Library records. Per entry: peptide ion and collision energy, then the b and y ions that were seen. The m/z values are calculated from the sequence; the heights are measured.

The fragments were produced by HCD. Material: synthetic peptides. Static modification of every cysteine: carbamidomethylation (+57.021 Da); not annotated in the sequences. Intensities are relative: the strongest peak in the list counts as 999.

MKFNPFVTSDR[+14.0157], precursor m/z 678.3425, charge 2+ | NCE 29
189.135[170] <y1>; 260.143[280] <b2>; 304.162[40] <y2>; 407.211[200] <b3>; 418.219[160] <y7 2+>
475.241[20] <y8 2+>; 492.241[140] <y4>; 521.254[110] <b4>; 591.310[40] <y5>; 612.822[170] <y10 2+>
618.307[40] <b5>; 738.378[50] <y6>; 835.431[999] <y7>; 949.474[440] <y8>; 1096.542[769] <y9>

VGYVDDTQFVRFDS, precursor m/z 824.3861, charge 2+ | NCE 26
157.097[60] <b2>; 221.077[10] <y2>; 320.160[999] <b3>; 368.145[80] <y3>; 419.229[180] <b4>
524.246[869] <y4>; 534.256[160] <b5>; 623.315[310] <y5>; 640.817[160] <b11 2+>; 649.283[90] <b6>
664.810[60] <y11 2+>; 714.351[50] <b12 2+>; 746.341[120] <y12 2+>; 750.330[50] <b7>; 770.383[430] <y6>
771.865[190] <b13 2+>; 774.852[40] <y13 2+>; 878.389[80] <b8>; 898.442[290] <y7>; 999.489[330] <y8>
1025.457[110] <b9>; 1114.516[310] <y9>; 1124.526[200] <b10>; 1229.543[999] <y10>; 1280.627[90] <b11>
1328.612[380] <y11>; 1491.675[40] <y12>; 1548.697[80] <y13>

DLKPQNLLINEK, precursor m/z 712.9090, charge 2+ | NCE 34
147.113[140] <y1>; 229.118[40] <b2>; 276.155[120] <y2>; 357.213[10] <b3>; 390.198[280] <y3>
405.229[20] <b7 2+>; 503.282[240] <y4>; 534.806[190] <y9 2+>; 582.325[30] <b5>; 598.854[200] <y10 2+>
616.366[180] <y5>; 655.396[30] <y11 2+>; 696.367[40] <b6>; 729.451[80] <y6>; 809.452[80] <b7>
843.493[160] <y7>; 922.536[120] <b8>; 971.552[60] <y8>; 1035.620[20] <b9>; 1068.605[999] <y9>
1149.663[20] <b10>; 1196.700[30] <y10>; 1278.705[10] <b11>

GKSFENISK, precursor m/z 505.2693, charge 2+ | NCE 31
147.113[200] <y1>; 186.124[579] <b2>; 234.145[190] <y2>; 273.156[70] <b3>; 347.229[50] <y3>
420.224[20] <b4>; 432.217[10] <b8 2+>; 461.272[120] <y4>; 476.759[100] <y8 2+>; 549.267[20] <b5>
590.314[130] <y5>; 663.310[30] <b6>; 737.383[230] <y6>; 776.394[50] <b7>; 824.415[999] <y7>
863.426[40] <b8>

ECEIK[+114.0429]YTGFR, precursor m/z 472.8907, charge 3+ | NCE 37
175.119[370] <y1>; 290.081[140] <b2>; 322.187[100] <y2>; 379.209[589] <y3>; 419.123[140] <b3>
443.233[20] <y6 2+>; 480.257[999] <y4>; 532.207[30] <b4>; 643.320[849] <y5>; 644.311[250] <y9 2+>
885.458[70] <y6>

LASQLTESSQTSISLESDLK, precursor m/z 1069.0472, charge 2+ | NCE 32
147.113[154] <y1>; 185.128[410] <b2>; 260.197[359] <y2>; 272.160[90] <b3>; 375.224[115] <y3>
400.219[461] <b4>; 462.256[371] <y4>; 513.303[166] <b5>; 591.298[461] <y5>; 704.383[320] <y6>
791.415[999] <y7>; 904.499[243] <y8>; 991.531[461] <y9>; 1092.578[474] <y10>; 1220.637[218] <y11>
1307.669[538] <y12>; 1394.701[807] <y13>; 1523.744[512] <y14>; 1624.791[628] <y15>; 1737.875[243] <y16>

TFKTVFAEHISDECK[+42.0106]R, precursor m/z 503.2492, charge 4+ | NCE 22
175.119[180] <y1>; 249.123[90] <b2>; 253.131[260] <y3 2+>; 289.171[30] <b5 2+>; 317.652[110] <y4 2+>
345.224[559] <y2>; 362.705[130] <b6 2+>; 398.224[30] <b7 2+>; 459.566[180] <b12 3+>; 475.224[30] <y7 2+>
478.266[80] <b4>; 478.554[350] <y11 3+>; 505.255[869] <y3>; 531.274[210] <b9 2+>; 543.753[120] <y8 2+>
577.334[320] <b5>; 587.816[90] <b10 2+>; 587.958[400] <y14 3+>; 608.275[160] <y9 2+>; 631.332[270] <b11 2+>
634.298[100] <y4>; 636.981[240] <y15 3+>; 643.793[939] <y10 2+>; 688.846[999] <b12 2+>; 717.328[569] <y11 2+>
724.403[40] <b6>; 753.367[649] <b13 2+>; 766.862[40] <y12 2+>; 817.386[70] <y13 2+>; 833.383[40] <b14 2+>
836.357[120] <y6>; 949.441[30] <y7>

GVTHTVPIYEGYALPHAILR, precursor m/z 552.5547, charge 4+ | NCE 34
175.119[150] <y1>; 288.203[40] <y2>; 298.164[10] <b6 2+>; 305.195[90] <y5 2+>; 346.690[220] <b7 2+>
351.878[10] <y9 3+>; 353.722[380] <y6 2+>; 395.204[30] <b4>; 401.287[40] <y3>; 410.264[90] <y7 2+>
445.782[90] <y8 2+>; 468.254[20] <y12 3+>; 472.324[120] <y4>; 484.764[10] <b9 2+>; 496.251[80] <b5>
527.314[50] <y9 2+>; 538.300[40] <y14 3+>; 555.825[210] <y10 2+>; 595.320[320] <b6>; 609.383[80] <y5>
620.346[110] <y11 2+>; 684.374[20] <y18 3+>; 692.373[60] <b7>; 701.878[110] <y12 2+>; 706.436[999] <y6>
805.457[200] <b8>; 819.520[110] <y7>; 890.557[110] <y8>; 968.520[40] <b9>; 1053.620[10] <y9>
1110.642[40] <y10>

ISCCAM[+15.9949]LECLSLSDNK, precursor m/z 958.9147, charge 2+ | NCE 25
147.113[90] <y1>; 201.123[50] <b2>; 261.156[420] <y2>; 361.154[110] <b3>; 376.183[250] <y3>
463.215[999] <y4>; 521.185[100] <b4>; 576.299[400] <y5>; 592.222[130] <b5>; 663.331[899] <y6>
739.257[300] <b6>; 776.415[250] <y7>; 778.841[120] <y13 2+>; 852.341[260] <b7>; 858.857[989] <y14 2+>
902.373[470] <y15 2+>; 936.445[689] <y8>; 981.384[330] <b8>; 1065.488[819] <y9>; 1141.414[190] <b9>
1178.572[599] <y10>; 1254.499[220] <b10>; 1325.608[519] <y11>; 1341.531[120] <b11>; 1396.645[400] <y12>
1454.615[90] <b12>; 1556.675[290] <y13>; 1656.674[80] <b14>; 1716.706[80] <y14>

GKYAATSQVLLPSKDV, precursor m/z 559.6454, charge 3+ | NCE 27
118.086[10] <y1>; 186.124[70] <b2>; 273.150[170] <y5 2+>; 329.692[50] <y6 2+>; 361.208[60] <y3>
404.203[40] <b8 2+>; 420.224[30] <b4>; 448.240[60] <y4>; 453.738[60] <b9 2+>; 491.261[50] <b5>
510.280[50] <b10 2+>; 545.293[999] <y5>; 566.822[10] <b11 2+>; 592.309[50] <b6>; 658.377[270] <y6>
679.341[20] <b7>; 771.461[130] <y7>; 780.425[30] <b15 2+>; 807.400[140] <b8>; 870.529[30] <y8>
906.468[190] <b9>; 1019.552[130] <b10>; 1132.636[30] <b11>

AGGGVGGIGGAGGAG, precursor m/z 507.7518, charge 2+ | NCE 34
129.066[639] <b2>; 147.076[999] <y2>; 186.087[579] <b3>; 204.098[200] <y3>; 243.109[929] <b4>
261.119[420] <y4>; 332.156[110] <y5>; 342.177[689] <b5>; 389.178[90] <y6>; 399.199[130] <b6>
446.199[440] <y7>; 456.220[140] <b7>; 559.283[50] <y8>; 569.304[210] <b8>; 616.305[50] <y9>
626.326[90] <b9>; 673.326[110] <y10>; 683.347[509] <b10>; 754.384[90] <b11>; 811.406[80] <b12>
868.427[470] <b13>

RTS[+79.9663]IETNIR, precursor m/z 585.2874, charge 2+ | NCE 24
175.119[370] <y1>; 258.156[460] <b2>; 402.246[90] <y3>; 425.154[190] <b3>; 441.689[80] <b7 2+>
503.294[500] <y4>; 632.336[450] <y5>; 667.281[400] <b5>; 745.420[999] <y6>; 882.372[170] <b7>
912.419[410] <y7>; 995.456[300] <b8>; 1013.466[70] <y8>

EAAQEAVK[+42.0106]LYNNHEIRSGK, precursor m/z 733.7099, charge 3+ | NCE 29
147.113[120] <y1>; 201.087[360] <b2>; 204.134[40] <y2>; 272.124[50] <b3>; 291.166[40] <y3>
400.183[40] <b4>; 447.267[70] <y4>; 527.773[60] <y9 2+>; 560.352[80] <y5>; 609.305[290] <y10 2+>
665.847[350] <y11 2+>; 689.394[170] <y6>; 750.900[909] <y12 2+>; 800.434[689] <y13 2+>; 826.453[50] <y7>
835.952[999] <y14 2+>; 900.474[829] <y15 2+>; 940.496[70] <y8>; 964.503[340] <y16 2+>; 982.520[40] <b9>
1000.021[360] <y17 2+>; 1035.540[120] <y18 2+>; 1054.539[140] <y9>; 1217.602[140] <y10>; 1330.686[50] <y11>

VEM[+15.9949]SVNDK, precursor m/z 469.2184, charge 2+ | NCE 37
147.113[729] <y1>; 229.118[360] <b2>; 262.140[460] <y2>; 376.183[999] <y3>; 475.251[200] <y4>
562.283[969] <y5>; 709.319[210] <y6>; 838.361[260] <y7>